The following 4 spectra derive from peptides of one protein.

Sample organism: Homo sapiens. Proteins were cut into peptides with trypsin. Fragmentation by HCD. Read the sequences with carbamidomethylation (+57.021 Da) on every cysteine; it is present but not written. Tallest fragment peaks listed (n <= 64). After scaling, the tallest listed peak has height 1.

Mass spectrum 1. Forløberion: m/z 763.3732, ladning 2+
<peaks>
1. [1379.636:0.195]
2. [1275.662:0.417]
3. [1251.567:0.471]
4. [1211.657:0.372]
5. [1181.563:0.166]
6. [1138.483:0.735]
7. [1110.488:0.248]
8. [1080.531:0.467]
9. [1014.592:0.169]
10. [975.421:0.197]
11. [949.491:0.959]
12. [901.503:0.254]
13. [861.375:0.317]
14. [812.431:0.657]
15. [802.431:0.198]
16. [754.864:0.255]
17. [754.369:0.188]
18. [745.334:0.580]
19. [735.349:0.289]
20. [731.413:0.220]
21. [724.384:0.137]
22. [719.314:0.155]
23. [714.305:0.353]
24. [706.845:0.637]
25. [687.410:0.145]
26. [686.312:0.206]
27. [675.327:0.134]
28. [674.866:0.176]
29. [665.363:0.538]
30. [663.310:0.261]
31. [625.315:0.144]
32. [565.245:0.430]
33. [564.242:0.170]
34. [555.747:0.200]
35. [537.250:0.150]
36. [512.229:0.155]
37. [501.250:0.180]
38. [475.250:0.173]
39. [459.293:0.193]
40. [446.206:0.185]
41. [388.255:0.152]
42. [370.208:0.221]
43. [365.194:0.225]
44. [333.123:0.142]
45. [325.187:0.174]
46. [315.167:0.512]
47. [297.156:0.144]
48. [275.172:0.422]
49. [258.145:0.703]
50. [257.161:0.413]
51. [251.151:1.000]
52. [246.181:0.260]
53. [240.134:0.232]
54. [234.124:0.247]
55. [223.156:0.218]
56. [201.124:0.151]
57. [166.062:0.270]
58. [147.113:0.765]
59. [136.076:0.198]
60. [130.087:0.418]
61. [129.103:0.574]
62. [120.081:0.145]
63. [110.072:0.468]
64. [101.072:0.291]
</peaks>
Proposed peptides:
1. LSNMMHFGGYIQK, probability 99%
Ions assigned: 101.072 (Q immonium), 110.072 (H immonium), 120.081 (F immonium), 129.103 (y1-H2O), 130.087 (y1-NH3), 136.076 (Y immonium), 147.113 (y1), 201.124 (b2), 257.161 (y2-H2O), 258.145 (y2-NH3), 275.172 (y2), 297.156 (b3-H2O), 315.167 (b3), 333.123 (int(SNM)), 388.255 (y3), 446.206 (b4), 475.250 (y8²⁺), 663.310 (y11²⁺), 665.363 (y6), 686.312 (a6), 714.305 (b6), 754.369 (precursor-H2O²⁺), 754.864 (precursor-H2O²⁺ M+1), 812.431 (y7), 861.375 (b7), 949.491 (y8), 975.421 (b9), 1080.531 (y9), 1110.488 (a10), 1138.483 (b10), 1251.567 (b11), 1379.636 (b12)

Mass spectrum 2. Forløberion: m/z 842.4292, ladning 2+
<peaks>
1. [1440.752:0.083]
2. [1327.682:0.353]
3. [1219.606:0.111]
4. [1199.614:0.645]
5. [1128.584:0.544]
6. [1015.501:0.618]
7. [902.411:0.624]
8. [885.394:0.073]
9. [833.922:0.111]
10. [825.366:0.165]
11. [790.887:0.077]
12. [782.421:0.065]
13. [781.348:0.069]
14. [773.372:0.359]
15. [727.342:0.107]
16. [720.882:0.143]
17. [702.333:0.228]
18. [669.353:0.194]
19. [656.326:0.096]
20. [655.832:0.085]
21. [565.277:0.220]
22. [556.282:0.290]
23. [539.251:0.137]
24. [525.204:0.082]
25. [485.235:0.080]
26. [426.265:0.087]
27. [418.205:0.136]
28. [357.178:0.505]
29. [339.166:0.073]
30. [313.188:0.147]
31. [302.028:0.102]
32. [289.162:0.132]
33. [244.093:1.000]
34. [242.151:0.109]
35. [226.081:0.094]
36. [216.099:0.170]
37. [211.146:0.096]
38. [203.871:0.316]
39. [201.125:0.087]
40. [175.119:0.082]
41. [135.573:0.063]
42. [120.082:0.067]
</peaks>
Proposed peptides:
1. NELQALIEAHFENR, probability 99%
Ions assigned: 120.082 (F immonium), 175.119 (y1), 216.099 (a2), 226.081 (b2-H2O), 242.151 (int(LQ)), 244.093 (b2), 289.162 (y2), 313.188 (int(LQA)), 339.166 (b3-H2O), 357.178 (b3), 418.205 (y3), 485.235 (b4), 539.251 (b5-NH3), 556.282 (b5), 565.277 (y4), 655.832 (y11-NH3²⁺), 669.353 (b6), 702.333 (y5), 720.882 (y12²⁺), 773.372 (y6), 833.922 (precursor-NH3²⁺), 885.394 (y7-NH3), 902.411 (y7), 1015.501 (y8), 1128.584 (y9), 1199.614 (y10), 1327.682 (y11), 1440.752 (y12)

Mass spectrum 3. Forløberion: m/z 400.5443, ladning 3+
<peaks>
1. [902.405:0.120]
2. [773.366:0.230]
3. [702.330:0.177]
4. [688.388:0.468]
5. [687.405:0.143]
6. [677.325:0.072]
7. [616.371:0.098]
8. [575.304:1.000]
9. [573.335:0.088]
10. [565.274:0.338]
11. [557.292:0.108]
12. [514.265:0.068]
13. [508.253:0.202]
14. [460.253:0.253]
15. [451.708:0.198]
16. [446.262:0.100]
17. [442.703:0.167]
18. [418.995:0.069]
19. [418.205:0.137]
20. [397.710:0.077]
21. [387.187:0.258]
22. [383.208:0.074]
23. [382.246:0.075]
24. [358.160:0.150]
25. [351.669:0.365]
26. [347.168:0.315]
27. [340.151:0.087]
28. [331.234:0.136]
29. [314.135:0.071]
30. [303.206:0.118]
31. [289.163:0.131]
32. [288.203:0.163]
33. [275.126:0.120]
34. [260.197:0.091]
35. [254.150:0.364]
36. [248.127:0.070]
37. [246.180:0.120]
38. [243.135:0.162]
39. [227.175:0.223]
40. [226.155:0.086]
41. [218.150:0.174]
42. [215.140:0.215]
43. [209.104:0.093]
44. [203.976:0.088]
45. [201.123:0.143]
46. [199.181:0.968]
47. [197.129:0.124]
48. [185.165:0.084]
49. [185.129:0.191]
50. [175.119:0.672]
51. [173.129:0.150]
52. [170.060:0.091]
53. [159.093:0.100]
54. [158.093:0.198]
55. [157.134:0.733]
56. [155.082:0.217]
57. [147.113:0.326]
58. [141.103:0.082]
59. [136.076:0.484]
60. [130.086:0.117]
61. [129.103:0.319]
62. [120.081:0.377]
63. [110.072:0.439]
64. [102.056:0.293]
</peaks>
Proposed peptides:
1. ALIEAHFENR, probability 99%
Ions assigned: 102.056 (E immonium), 110.072 (H immonium), 120.081 (F immonium), 157.134 (a2), 158.093 (y1-NH3), 175.119 (y1), 185.129 (b2), 289.163 (y2), 351.669 (y5²⁺), 387.187 (y6²⁺), 418.205 (y3), 442.703 (y7-H2O²⁺), 451.708 (y7²⁺), 508.253 (y8²⁺), 565.274 (y4), 702.330 (y5), 773.366 (y6), 902.405 (y7)

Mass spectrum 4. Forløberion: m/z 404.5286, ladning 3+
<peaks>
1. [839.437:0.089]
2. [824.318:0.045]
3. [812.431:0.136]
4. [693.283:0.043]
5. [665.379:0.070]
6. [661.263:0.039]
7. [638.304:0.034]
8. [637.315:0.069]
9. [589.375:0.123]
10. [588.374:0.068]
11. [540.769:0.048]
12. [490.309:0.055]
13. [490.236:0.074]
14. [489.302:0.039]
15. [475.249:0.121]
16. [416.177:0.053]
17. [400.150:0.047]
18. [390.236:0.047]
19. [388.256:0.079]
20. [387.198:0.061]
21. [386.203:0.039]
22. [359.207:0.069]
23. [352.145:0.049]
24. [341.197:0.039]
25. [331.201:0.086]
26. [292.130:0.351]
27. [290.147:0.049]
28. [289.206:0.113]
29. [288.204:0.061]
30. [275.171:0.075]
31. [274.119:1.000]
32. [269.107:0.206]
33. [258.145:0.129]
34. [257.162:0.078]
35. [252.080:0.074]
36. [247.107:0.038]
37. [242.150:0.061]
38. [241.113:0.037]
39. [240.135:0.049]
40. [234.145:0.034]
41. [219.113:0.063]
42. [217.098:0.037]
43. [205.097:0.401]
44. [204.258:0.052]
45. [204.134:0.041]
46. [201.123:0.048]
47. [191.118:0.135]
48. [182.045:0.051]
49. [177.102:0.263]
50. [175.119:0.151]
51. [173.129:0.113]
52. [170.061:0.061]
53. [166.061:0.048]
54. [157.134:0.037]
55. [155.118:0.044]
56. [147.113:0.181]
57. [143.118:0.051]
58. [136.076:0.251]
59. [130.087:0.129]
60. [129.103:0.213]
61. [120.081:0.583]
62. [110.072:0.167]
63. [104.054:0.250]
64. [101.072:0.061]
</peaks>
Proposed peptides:
1. MMHFGGYIQK, probability 99%
Ions assigned: 101.072 (Q immonium), 104.054 (M immonium), 110.072 (H immonium), 120.081 (F immonium), 129.103 (y1-H2O), 130.087 (y1-NH3), 136.076 (Y immonium), 147.113 (y1), 257.162 (y2-H2O), 258.145 (y2-NH3), 275.171 (y2), 388.256 (y3), 400.150 (b3), 416.177 (int(MHF)), 475.249 (y8²⁺), 540.769 (y9²⁺), 661.263 (b6), 812.431 (y7), 824.318 (b7)

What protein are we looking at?
Troponin T, cardiac muscle (TNNT2, P45379).

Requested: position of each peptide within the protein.
NELQALIEAHFENR (110-123), ALIEAHFENR (114-123), LSNMMHFGGYIQK (188-200), MMHFGGYIQK (191-200).

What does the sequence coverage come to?
In residues: 27 of 298, or 9%.